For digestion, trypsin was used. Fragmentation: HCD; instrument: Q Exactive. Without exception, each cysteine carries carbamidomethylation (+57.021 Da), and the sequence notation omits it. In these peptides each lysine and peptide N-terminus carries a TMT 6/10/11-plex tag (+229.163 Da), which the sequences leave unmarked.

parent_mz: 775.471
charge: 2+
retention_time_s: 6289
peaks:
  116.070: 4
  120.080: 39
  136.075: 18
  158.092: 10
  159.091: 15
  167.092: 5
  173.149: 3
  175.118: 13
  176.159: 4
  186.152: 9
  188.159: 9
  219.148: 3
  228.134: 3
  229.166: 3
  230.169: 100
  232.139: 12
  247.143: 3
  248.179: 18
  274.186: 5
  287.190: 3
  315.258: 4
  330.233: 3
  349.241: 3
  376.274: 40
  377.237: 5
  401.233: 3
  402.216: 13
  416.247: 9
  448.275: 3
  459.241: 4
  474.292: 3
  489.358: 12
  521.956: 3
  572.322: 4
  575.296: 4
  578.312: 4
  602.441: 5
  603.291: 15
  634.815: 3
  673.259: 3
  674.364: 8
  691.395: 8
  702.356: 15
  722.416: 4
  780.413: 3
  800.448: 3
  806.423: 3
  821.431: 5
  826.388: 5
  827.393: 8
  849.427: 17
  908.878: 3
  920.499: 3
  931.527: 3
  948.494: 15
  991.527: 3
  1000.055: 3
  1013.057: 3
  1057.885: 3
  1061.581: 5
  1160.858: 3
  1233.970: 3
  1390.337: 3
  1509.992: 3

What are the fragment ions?
376.274 y1, 489.358 y2, 602.441 y3, 287.190 b1, 402.216 b2, 459.241 b3, 603.291 b5, 702.356 b6, 849.427 b7, 948.494 b8, 1061.581 b9, 575.296 a5, 674.364 a6, 821.431 a7, 920.499 a8, 120.080 immonium F, 230.169 intact tag

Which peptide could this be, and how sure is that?
GDGGSVFVLIK
Estimated probability: 0.99

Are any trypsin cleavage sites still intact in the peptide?
No site was missed.

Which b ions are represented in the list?
b1, b2, b3, b5, b6, b7, b8 and b9.